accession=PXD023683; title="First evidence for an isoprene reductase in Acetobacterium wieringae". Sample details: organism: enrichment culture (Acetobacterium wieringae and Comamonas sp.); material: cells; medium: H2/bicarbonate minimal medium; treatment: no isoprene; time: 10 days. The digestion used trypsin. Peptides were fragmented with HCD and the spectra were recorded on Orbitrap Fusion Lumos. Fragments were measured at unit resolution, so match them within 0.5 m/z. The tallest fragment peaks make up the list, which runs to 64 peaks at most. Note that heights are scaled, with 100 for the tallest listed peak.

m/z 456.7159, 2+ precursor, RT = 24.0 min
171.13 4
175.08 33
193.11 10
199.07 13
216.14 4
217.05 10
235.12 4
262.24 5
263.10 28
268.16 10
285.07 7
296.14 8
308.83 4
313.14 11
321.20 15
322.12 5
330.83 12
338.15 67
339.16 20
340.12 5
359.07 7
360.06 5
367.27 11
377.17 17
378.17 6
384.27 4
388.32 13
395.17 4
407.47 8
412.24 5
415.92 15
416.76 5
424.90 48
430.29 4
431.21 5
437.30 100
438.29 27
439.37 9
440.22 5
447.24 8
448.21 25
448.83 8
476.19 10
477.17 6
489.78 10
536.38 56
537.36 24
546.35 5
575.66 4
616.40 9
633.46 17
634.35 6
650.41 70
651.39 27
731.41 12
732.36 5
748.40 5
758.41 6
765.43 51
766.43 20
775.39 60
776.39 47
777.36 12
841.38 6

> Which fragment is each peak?
175.08 -> y1; 338.15 -> y2; 437.30 -> y3; 536.38 -> y4; 650.41 -> y5; 765.43 -> y6; 263.10 -> b2; 377.17 -> b3; 476.19 -> b4; 321.20 -> y2-NH3; 748.40 -> y6-NH3; 359.07 -> b3-H2O; 235.12 -> a2; 378.17 -> b3 isotope; 438.29 -> y3 isotope; 537.36 -> y4 isotope; 651.39 -> y5 isotope; 766.43 -> y6 isotope

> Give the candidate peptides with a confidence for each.
M[Oxidation]DNVVYR (99%)

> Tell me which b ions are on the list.
b2, b3 and b4.

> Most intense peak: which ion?
m/z 437.30 is identified as y3, representing the last 3 residues (VYR), charge 1+.

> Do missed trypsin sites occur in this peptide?
Missed sites: 0.

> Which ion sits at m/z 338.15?
The m/z 338.15 peak is y2, meaning the last 2 residues (YR), charge 1+.